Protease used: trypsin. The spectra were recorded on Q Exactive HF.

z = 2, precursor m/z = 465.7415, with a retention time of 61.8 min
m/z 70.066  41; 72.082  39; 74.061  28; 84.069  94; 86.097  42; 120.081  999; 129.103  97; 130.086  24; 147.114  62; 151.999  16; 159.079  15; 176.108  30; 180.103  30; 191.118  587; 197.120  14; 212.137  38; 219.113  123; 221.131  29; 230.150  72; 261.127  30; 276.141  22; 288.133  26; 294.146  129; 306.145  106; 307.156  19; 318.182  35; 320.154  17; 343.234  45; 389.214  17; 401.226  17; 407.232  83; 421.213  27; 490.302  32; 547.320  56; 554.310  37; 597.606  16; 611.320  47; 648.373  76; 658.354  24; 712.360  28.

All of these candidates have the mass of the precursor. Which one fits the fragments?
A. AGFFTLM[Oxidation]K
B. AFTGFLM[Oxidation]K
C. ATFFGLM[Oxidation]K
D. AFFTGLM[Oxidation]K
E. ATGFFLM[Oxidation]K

(B)
In terms of matched b and y ions, the counts are 3 for A, 7 for B, 4 for C, 5 for D and 4 for E.

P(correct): 0.99
Ions assigned: immonium F (120.081), a2+ (191.118), y2+ (294.146), b2+ (219.113), internal FTG (306.145), y1-H2O+ (129.103), y3+ (407.232), y6-CH4SO+ (648.373), y2-CH4SO+ (230.150), y1+ (147.114), y5-CH4SO+ (547.320), y5+ (611.320), y3-CH4SO+ (343.234), immonium L/I (86.097), y4+ (554.310), internal GFL (318.182), y4-CH4SO+ (490.302), internal LM[Oxidation] (261.127), immonium T (74.061), y6+ (712.360), y7-H2O++ (421.213), internal FTG-H2O (288.133), y1-NH3+ (130.086)